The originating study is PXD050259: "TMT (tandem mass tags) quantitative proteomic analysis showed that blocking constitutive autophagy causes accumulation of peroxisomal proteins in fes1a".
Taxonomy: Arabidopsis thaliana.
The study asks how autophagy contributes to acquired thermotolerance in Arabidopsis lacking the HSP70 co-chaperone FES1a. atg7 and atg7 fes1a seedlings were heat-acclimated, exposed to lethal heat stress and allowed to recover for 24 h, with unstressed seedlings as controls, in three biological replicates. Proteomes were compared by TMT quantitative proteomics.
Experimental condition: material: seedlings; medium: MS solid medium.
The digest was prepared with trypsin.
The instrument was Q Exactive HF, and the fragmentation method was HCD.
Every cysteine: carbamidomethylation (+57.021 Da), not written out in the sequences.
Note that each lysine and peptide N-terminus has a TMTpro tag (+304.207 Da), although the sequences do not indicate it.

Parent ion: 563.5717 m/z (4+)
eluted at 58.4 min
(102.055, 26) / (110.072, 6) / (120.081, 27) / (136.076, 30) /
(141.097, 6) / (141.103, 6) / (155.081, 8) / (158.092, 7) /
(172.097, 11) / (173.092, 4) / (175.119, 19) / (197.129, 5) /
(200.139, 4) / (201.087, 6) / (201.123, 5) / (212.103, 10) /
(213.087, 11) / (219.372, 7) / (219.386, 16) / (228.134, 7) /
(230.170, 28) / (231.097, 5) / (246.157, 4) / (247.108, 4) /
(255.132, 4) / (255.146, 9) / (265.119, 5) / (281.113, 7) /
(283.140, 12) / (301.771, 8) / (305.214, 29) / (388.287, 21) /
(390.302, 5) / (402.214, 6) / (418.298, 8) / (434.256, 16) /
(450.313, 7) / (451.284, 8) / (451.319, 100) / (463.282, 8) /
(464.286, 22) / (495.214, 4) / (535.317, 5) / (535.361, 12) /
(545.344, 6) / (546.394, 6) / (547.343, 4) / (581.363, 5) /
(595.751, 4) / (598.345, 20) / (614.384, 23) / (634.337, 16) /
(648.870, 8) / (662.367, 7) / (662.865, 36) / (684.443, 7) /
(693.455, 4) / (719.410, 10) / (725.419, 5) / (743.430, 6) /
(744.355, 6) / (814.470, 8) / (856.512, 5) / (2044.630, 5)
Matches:
1. EEAEKEIAEYK (0.99)
Modifications: only the fixed ones
Monoisotopic mass: 2250.2565 Da
Error: +0.5 ppm
Bonds covered: 8 of 10
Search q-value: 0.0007
Observed mass: 2250.258 Da
Peak labels: 102.06 -> imm E; 136.08 -> imm Y; 305.21 -> tag ion; 434.26 -> b1; 451.32 -> y1; 598.35 -> b5 2+; 614.38 -> y2; 634.34 -> b3; 662.87 -> b6 2+; 719.41 -> b7 2+; 725.42 -> y3-H2O; 743.43 -> y3; 814.47 -> y4